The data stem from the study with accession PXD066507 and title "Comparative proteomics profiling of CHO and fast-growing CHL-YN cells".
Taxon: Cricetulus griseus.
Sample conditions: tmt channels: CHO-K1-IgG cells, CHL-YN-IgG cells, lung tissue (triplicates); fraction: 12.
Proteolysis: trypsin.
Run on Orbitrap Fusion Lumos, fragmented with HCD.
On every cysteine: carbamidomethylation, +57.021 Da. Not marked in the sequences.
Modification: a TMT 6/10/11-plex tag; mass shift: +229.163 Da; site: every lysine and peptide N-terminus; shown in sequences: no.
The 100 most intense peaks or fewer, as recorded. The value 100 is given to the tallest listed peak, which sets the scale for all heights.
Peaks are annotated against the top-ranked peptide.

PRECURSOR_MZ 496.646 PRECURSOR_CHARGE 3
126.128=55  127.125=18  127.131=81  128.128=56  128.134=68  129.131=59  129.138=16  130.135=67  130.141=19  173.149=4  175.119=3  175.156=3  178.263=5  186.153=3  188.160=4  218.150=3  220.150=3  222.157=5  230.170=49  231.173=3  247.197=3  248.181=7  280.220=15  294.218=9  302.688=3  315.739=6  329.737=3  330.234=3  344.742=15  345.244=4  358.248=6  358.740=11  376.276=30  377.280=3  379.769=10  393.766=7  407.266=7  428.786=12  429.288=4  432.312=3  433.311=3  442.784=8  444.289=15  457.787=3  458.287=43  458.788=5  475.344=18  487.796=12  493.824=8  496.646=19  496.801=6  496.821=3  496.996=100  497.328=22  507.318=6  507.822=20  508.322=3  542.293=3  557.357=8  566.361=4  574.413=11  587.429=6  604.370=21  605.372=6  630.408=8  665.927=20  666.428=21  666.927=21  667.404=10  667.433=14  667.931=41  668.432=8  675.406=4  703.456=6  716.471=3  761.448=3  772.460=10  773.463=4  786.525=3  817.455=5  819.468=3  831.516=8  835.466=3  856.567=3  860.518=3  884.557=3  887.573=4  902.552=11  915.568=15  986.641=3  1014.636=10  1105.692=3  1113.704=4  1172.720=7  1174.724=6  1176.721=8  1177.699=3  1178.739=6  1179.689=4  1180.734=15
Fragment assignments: reporter ion (126.128), reporter ion (127.125), reporter ion (127.131), reporter ion (128.128), reporter ion (128.134), reporter ion (129.131), reporter ion (129.138), reporter ion (130.135), reporter ion (130.141), tag ion (230.170), tag ion isotope (231.173), b1++ (294.218), y3++ (302.688), b2++ (358.740), y1+ (376.276), y1+ isotope (377.280), b3++ (407.266), b4++ (442.784), prec+++ (496.646), y2+ (507.318), y2+ isotope (508.322), b1+ (587.429), y3+ (604.370), y3+ isotope (605.372), y4+ (675.406), b2+ (716.471), y5+ (772.460), y5+ isotope (773.463), a4+ (856.567), b4+ (884.557)
Ranked matches:
  KEPAPMK: almost certain, 99%
Formula: C59[13C]12H121N12[15N]3O16S
Monoisotopic mass: 1486.9150 Da
Cleavages seen: 6 of 6
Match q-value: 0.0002
Observed mass: 1486.916 Da
Residues the ladder does not order: none
Probable second peptide in the scan: KAGAEVVK (3+, m/z 497.00): y2+ (475.344), y3+ (574.413), y4+ (703.456), b4+ (786.525), y6+ (831.516), y7+ (902.552), b5+ (915.568), b6+ (1014.636), b7+ (1113.704)